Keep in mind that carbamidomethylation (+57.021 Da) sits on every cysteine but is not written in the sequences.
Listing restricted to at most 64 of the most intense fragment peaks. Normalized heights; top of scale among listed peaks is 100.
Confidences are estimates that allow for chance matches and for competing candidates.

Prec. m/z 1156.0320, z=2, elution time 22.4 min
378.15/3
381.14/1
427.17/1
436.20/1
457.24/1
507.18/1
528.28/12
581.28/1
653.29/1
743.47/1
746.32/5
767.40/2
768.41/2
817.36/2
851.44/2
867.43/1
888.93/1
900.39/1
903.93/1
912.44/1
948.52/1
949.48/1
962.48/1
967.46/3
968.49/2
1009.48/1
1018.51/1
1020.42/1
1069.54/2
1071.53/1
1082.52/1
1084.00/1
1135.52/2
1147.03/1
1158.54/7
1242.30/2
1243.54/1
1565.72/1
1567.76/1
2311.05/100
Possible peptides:
1) KAGEAAPAAAETPAEEAPAAETEE - 0.90
Elemental formula: C96H151N25O41 | Intensity explained: 77% | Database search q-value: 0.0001 | From protein: Large ribosomal subunit protein uL3 (rplC, Q9A8V3) | Taxon: Caulobacter vibrioides | Precursor neutral mass: 2310.049 Da | Termini: one end was not made by the enzyme
Fragment assignments:
m/z 378.15: y3
m/z 457.24: b5
m/z 528.28: b6
m/z 746.32: y7
m/z 767.40: b9
m/z 817.36: y8
m/z 867.43: b19++
m/z 949.48: b11-H2O
m/z 967.46: b21++
m/z 1009.48: b22-NH3++
m/z 1082.52: b23++
m/z 1147.03: p-H2O++
m/z 1243.54: y12
m/z 1565.72: b17
m/z 2311.05: p

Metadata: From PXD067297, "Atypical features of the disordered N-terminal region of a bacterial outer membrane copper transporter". This sample is of Caulobacter vibrioides NA1000 origin. The sample: strain: NA1000; medium: PYE. Proteins were digested with trypsin. Instrument: timsTOF Pro.